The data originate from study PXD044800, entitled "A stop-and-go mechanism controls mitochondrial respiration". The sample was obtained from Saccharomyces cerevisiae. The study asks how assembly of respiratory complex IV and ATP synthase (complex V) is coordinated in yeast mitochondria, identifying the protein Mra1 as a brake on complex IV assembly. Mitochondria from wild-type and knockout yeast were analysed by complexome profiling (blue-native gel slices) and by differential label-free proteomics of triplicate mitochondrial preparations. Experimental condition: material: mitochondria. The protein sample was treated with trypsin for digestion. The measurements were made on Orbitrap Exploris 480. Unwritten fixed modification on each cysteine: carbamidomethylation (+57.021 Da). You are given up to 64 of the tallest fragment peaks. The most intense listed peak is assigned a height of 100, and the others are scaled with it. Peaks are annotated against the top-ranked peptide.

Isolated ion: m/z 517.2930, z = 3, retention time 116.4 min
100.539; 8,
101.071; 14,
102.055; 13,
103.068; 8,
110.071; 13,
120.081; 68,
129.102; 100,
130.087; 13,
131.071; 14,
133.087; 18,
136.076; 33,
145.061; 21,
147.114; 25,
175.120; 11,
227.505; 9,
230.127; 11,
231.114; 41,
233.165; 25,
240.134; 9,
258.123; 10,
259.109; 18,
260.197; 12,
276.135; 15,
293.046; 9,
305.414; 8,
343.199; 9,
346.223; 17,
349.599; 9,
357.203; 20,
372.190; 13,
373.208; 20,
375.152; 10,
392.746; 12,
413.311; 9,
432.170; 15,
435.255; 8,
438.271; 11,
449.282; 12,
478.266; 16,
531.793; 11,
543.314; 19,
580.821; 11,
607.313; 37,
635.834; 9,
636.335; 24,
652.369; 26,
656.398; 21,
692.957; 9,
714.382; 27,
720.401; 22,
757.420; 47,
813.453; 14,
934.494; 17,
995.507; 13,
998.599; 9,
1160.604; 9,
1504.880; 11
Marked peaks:
ion	m/z
y1 +K	147.114
y2 +I	260.197
y4 +AM[+15.9949]	478.266
y5 +E	607.313
y6 +L	720.401
y8 +DV	934.494
y9^2+ +K	531.793
b2 +QF	276.135
y1-H2O	129.102
y1-NH3	130.087
y5-CH4SO	543.314
y6-CH4SO	656.398
b2-H2O	258.123
b2-NH3	259.109
b3-NH3	372.190
b6-NH3	714.382
b6-H2O^2+	357.203
b7-NH3	813.453
a1	101.071
int. VKD	343.199
imm. E	102.055
imm. F	120.081
Proposed peptide: QFLVKDVLEAM[+15.9949]IK
Confidence: very strong, 99%
Modifications: oxidation on M11 | Error: -0.9 ppm | Backbone bonds with an ion: 8 of 12 | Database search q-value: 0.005 | Source protein: Probable 2-methylcitrate dehydratase (PDH1, Q12428) | Residues: 166-178 | Organism: Saccharomyces cerevisiae